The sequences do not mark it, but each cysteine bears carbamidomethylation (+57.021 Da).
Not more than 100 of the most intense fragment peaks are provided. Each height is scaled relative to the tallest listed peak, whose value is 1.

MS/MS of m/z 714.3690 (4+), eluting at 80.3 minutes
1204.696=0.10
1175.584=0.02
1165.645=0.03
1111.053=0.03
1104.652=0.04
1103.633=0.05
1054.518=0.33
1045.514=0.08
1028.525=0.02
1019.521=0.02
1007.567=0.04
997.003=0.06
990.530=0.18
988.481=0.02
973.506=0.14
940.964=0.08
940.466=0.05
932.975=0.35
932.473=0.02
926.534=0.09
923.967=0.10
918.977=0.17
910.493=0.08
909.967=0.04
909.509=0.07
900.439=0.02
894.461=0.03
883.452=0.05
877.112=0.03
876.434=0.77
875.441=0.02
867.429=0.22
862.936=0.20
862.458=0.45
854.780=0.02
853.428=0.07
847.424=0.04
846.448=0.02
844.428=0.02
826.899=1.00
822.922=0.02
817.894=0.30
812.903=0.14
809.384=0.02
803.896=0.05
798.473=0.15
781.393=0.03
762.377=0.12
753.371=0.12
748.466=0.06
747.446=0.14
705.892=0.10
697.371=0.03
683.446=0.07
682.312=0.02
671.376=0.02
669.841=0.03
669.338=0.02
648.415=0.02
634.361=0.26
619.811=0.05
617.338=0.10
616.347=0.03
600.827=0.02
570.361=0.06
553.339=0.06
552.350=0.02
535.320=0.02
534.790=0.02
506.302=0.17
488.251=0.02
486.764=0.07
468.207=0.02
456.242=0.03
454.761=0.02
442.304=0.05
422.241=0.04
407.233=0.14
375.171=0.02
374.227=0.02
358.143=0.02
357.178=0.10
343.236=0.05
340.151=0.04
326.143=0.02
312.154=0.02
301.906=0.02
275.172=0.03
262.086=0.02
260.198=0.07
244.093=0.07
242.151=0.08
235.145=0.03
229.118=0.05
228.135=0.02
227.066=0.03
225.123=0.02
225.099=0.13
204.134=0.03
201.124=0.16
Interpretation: EVADEVTRPRPSGEEVLQDIQVM(+15.99)LK, 0.99
Mods: oxidation on M23
Chemical formula: C121H204N34O43S
Share of listed intensity explained: 66%
Order not fixed by the main ion series: E1-V2, A3-R8, P9-S12, G13-E14, L24-K25
Peak identities: a2 at 201.124, internal QV at 228.135, b2 at 229.118, internal LQ at 242.151, internal QD at 244.093, y2 at 260.198, y3-CH4SO at 343.236, internal LQD at 357.178, y6++ at 374.227, internal QVM(+15.99) at 375.171, y3 at 407.233, y4-CH4SO at 442.304, y8-H2O++ at 486.764, internal IQVM(+15.99) at 488.251, y4 at 506.302, y5-CH4SO at 570.361, y5-NH3 at 617.338, y5 at 634.361, b12++ at 669.338, b12++ isotope at 669.841, y6-CH4SO at 683.446, y6 at 747.446, b14-H2O++ at 753.371, b14++ at 762.377, y7-CH4SO at 798.473, b15-H2O++ at 817.894, b15++ at 826.899, b16-H2O++ at 867.429, b16++ at 876.434, b8 at 900.439, b17-H2O++ at 923.967, y8-CH4SO at 926.534, b17++ at 932.975, y8-NH3 at 973.506, b18-NH3++ at 988.481, y8 at 990.530, b18++ at 997.003, b19-H2O++ at 1045.514, b19++ at 1054.518, b20++ at 1111.053

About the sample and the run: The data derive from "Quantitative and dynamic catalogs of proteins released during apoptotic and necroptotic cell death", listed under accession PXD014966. Organism(s): Homo sapiens. Sample conditions: time: 7 h; method: label-free. The protease used was trypsin. Fragmented using HCD.